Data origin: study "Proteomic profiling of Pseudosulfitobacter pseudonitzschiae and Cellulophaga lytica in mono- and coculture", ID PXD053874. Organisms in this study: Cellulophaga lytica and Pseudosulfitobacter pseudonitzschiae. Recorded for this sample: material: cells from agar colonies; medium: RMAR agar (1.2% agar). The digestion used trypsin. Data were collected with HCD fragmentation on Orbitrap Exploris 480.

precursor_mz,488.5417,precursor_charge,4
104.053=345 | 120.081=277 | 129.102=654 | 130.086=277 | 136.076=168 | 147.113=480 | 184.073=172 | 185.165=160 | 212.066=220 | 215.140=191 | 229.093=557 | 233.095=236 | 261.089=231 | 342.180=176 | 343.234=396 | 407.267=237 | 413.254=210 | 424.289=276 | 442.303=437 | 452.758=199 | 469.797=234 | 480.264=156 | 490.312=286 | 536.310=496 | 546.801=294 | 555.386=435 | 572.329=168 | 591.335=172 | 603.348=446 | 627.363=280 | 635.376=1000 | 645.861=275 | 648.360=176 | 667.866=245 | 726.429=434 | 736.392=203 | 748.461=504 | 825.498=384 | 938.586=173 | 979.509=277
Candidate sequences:
1) KILSITNNELVVHFPVK - 0.99
Formula: C91H151N23O24 | Precursor error: +3.8 ppm | Intensity explained: 42% | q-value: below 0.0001 | Observed mass: 1950.138 Da
Assignments:
104.053=345 unassigned | 120.081=277 immonium F | 129.102=654 y(1)-18 | 130.086=277 y(1)-17 | 136.076=168 unassigned | 147.113=480 y(1) | 184.073=172 unassigned | 185.165=160 unassigned | 212.066=220 unassigned | 215.140=191 unassigned | 229.093=557 unassigned | 233.095=236 unassigned | 261.089=231 unassigned | 342.180=176 unassigned | 343.234=396 y(3) | 407.267=237 unassigned | 413.254=210 y(7)^2+ | 424.289=276 b(4)-18 | 442.303=437 b(4) | 452.758=199 unassigned | 469.797=234 y(8)^2+ | 480.264=156 unassigned | 490.312=286 unassigned | 536.310=496 unassigned | 546.801=294 unassigned | 555.386=435 b(5) | 572.329=168 unassigned | 591.335=172 y(10)^2+ | 603.348=446 unassigned | 627.363=280 y(5) | 635.376=1000 unassigned | 645.861=275 unassigned | 648.360=176 y(11)^2+ | 667.866=245 unassigned | 726.429=434 y(6) | 736.392=203 unassigned | 748.461=504 unassigned | 825.498=384 y(7) | 938.586=173 y(8) | 979.509=277 unassigned